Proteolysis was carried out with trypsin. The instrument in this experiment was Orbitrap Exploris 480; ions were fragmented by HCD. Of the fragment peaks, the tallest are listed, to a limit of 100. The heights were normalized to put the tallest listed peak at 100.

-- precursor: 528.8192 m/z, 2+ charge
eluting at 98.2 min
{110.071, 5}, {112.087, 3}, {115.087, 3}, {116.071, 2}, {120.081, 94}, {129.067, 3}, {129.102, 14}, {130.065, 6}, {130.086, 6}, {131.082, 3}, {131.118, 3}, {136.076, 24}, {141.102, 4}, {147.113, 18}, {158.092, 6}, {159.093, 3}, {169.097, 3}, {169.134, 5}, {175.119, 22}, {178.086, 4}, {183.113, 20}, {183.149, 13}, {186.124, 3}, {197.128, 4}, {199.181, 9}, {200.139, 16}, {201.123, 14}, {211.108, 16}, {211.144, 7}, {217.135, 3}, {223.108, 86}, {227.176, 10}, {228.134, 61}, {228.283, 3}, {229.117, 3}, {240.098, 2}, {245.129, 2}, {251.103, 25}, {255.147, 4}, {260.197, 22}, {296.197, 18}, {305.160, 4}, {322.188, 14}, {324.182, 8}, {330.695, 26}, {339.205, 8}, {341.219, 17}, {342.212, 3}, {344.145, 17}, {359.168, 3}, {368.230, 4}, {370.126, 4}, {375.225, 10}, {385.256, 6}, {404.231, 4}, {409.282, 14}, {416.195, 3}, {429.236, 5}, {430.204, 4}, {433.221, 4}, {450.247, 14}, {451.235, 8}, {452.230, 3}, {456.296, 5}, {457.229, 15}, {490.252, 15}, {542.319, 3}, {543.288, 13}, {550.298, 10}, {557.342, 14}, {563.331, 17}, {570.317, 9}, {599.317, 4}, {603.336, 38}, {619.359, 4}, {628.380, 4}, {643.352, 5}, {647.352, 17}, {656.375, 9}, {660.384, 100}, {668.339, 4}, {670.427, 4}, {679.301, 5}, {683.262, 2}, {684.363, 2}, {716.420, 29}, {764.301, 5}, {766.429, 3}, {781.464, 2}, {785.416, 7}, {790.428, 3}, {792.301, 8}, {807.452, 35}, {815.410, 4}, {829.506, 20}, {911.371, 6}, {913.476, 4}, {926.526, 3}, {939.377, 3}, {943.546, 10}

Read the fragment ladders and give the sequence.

Precursor: m/z 528.8192; charge: 2+; neutral mass: 1055.624 Da.

The y-ion series, read from the C-terminus, with a start of 19.018 (water plus a proton):
y1 147.113: +128.095 = K
y2 260.197: +113.084 = L/I
y3 375.225: +115.028 = D
y4 490.252: +115.027 = D
y5 603.336: +113.084 = L/I
y6 716.420: +113.084 = L/I
y7 829.506: +113.086 = L/I
y8 943.546: +114.040 = N
Remaining mass between the last y ion and MH+: 113.09 = L/I

We read the b series from the N-terminus, starting from a proton (1.007):
b2 228.134: +227.127 = maybe A + R, or L/I + N, or Q + V; order not shown
b3 341.219: +113.085 = L/I

The matching peptide is LNLLIDDIK; 1055.623 Da is its calculated mass. These steps cannot tell L from I.

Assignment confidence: firm
Annotated peaks: 147.113 -> y1, 260.197 -> y2, 375.225 -> y3, 490.252 -> y4, 603.336 -> y5, 716.420 -> y6, 829.506 -> y7, 943.546 -> y8, 228.134 -> b2, 341.219 -> b3, 129.102 -> y1-H2O, 130.086 -> y1-NH3, 926.526 -> y8-NH3, 211.108 -> b2-NH3, 200.139 -> a2, 344.145 -> internal IDD, 457.229 -> internal LIDD
Probably co-isolated: SYFPIQFR, charge 2, m/z 529.28; its peaks: 175.119 -> y1, 251.103 -> b2, 322.188 -> y2, 450.247 -> y3, 563.331 -> y4, 660.384 -> y5, 807.452 -> y6